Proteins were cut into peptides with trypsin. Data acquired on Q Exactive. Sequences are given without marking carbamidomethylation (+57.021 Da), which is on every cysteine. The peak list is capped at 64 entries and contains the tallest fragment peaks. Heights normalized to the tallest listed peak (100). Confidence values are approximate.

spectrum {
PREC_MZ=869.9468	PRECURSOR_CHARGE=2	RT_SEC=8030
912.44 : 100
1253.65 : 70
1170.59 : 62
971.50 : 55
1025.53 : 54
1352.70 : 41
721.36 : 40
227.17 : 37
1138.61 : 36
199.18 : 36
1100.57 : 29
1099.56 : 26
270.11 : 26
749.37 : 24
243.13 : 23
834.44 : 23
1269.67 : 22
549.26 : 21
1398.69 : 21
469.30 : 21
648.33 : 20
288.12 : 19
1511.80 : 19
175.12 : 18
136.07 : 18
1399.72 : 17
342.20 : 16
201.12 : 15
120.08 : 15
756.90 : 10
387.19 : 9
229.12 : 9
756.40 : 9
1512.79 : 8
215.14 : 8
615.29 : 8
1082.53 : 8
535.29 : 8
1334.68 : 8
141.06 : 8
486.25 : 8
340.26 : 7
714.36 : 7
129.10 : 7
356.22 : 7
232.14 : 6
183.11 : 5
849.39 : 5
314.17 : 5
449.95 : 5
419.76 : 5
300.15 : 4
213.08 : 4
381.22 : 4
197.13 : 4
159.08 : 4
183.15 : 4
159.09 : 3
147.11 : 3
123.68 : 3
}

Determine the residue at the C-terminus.
Arginine, written R.

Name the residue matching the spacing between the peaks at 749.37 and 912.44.
Between the peaks lies a gap of 163.07, matching tyrosine (Y), for which the residue mass is 163.06.

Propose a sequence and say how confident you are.
GTEVVDLIYTVSTEGR
How sure: 99%
Other possibilities: -

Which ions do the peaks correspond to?
136.07 immonium Y, 141.06 b2-H2O+, 159.08 b2+, 175.12 y1+, 183.11 internal-TV-H2O, 201.12 internal-TV, 229.12 internal-EV, 232.14 y2+, 270.11 b3-H2O+, 288.12 b3+, 314.17 internal-VVD, 342.20 internal-DLI, 387.19 b4+, 486.25 b5+, 549.26 y5+, 648.33 y6+, 714.36 b7+, 749.37 y7+, 912.44 y8+, 1025.53 y9+, 1138.61 y10+, 1253.65 y11+, 1334.68 y12-H2O+, 1352.70 y12+
Another precursor seems to contribute: LILEVAQHLGENFVR/2 at m/z 869.49, with 227.17 b2+, 340.26 b3+, 469.30 b4+, 535.29 y4+, 721.36 y6+, 834.44 y7+, 971.50 y8+, 1099.56 y9+, 1170.59 y10+, 1269.67 y11+